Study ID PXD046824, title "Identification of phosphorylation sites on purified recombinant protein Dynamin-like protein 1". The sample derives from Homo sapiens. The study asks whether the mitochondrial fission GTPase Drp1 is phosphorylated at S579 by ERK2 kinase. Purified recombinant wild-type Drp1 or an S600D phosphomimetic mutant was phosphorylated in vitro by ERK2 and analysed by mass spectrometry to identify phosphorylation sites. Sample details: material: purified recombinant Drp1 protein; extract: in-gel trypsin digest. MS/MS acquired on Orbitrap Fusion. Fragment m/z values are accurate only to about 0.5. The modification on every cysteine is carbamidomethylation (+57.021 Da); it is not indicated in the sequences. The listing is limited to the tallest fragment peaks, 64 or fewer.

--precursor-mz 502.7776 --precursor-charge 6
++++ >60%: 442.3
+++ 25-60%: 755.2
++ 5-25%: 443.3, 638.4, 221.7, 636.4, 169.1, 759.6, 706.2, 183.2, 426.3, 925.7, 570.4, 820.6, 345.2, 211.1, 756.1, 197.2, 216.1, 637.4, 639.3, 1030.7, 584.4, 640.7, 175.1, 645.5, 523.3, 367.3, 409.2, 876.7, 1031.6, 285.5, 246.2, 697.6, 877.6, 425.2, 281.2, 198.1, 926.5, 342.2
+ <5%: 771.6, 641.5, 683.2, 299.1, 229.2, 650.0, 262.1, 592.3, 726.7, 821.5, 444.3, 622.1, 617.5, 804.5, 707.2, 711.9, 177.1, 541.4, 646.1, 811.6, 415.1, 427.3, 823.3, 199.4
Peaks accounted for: 175.1: y1+, 246.2: y2+, 345.2: y3+, 442.3: y4+, 221.7: y4++, 541.4: y5+, 638.4: y6+, 216.1: b2+, 426.3: b4+, 636.4: b6+, 425.2: y4-NH3+, 409.2: b4-NH3+, 427.3: b4+ isotope, 443.3: y4+ isotope, 637.4: b6+ isotope, 639.3: y6+ isotope
Putative peptide: SKPIPIMPAS[+79.9663]PQKGHAVNLLDVPVPVAR (near certain, 98%)
Modified residues: phosphorylation on S10; Elemental formula: C133H224N37O38PS; Backbone bonds with an ion: 9 of 27; From protein: Dynamin-1-like protein (DNM1L, O00429); Protein positions: 607-634; Species: Homo sapiens